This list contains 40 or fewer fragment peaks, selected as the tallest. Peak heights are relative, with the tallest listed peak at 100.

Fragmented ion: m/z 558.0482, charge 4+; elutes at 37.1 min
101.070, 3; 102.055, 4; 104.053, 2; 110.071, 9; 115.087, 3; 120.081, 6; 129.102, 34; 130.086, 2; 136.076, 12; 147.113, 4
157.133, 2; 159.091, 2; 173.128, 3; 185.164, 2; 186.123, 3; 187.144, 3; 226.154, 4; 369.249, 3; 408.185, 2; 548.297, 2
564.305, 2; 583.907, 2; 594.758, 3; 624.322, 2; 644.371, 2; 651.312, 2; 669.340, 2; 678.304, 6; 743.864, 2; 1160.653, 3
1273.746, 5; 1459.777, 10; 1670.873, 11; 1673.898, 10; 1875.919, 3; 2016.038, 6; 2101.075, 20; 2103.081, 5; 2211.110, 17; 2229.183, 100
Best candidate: KPKFELGKLMELHGEGGSSGK
Estimated probability: 0.90
Modified residues: none; Calculated mass: 2228.1623 Da; Intensity explained: 32%; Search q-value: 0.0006; Protein match: Small ribosomal subunit protein eS1 (Rps3a, P97351); Protein's organism: Mus musculus; Precursor neutral mass: 2228.164 Da
Peak annotations:
m/z 102.06: Imm-E
m/z 104.05: Imm-M
m/z 110.07: Imm-H
m/z 120.08: Imm-F
m/z 129.10: y1-H2O
m/z 130.09: y1-NH3
m/z 147.11: y1
m/z 186.12: y2-H2O
m/z 226.15: b2
m/z 408.19: y9^2+
m/z 651.31: y13^2+
m/z 678.30: y8
m/z 743.86: y15^2+
m/z 1875.92: y18
m/z 2101.08: y20

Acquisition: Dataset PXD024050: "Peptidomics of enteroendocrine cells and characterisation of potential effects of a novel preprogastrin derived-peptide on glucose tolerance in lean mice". Sampled organism(s): Mus musculus. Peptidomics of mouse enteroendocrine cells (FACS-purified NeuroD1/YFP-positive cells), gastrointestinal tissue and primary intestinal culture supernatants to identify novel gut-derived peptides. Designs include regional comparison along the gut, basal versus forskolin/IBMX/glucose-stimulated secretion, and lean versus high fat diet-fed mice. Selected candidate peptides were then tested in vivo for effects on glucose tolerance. enzyme=trypsin. Spectra were acquired on Q Exactive.